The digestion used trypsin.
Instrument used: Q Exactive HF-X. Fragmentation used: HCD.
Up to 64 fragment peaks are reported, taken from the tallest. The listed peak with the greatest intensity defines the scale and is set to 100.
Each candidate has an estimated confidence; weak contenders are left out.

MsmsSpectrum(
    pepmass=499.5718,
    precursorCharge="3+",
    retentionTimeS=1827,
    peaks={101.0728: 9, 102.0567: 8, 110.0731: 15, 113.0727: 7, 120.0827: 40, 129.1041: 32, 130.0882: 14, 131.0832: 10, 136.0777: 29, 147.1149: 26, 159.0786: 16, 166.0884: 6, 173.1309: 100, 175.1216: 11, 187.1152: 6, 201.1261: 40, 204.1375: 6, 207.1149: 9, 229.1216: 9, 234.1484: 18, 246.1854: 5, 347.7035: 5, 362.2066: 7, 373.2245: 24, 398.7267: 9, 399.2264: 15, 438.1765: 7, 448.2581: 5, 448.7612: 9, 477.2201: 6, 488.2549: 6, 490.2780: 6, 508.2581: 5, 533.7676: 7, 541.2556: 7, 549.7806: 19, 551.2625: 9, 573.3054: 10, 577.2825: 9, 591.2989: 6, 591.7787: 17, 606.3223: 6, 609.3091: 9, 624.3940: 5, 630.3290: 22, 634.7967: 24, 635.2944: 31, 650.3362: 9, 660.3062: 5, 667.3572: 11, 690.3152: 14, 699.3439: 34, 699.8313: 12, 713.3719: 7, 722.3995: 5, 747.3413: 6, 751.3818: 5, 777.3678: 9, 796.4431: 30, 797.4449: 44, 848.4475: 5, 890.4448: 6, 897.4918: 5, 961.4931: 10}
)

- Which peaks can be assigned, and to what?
  147.11 -> y_1 +K, 234.15 -> y_2 +S, 848.45 -> y_7, 533.77 -> y_9 2+ +SM, 577.28 -> y_10 2+ +S, 634.80 -> y_11 2+ +D, 229.12 -> b_2 +VE, 129.10 -> y_1-H2O, 130.09 -> y_1-NH3, 690.32 -> y_12-H2O 2+, 201.13 -> a_2, 102.06 -> Imm-E, 635.29 -> y_11 2+ iso1

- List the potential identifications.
  VEDSSMEKEVESK
Certainty: 0.99

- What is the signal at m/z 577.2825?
  You are looking at y_10 2+ at m/z 577.2825, which corresponds to the last 10 residues (SSMEKEVESK), charge 2+.

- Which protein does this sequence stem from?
  histidine kinase (CKN69_05535, A0A7Z8G4L7, Carnobacterium divergens), residues 62 to 74; the same sequence is also encoded elsewhere (other genes: 1).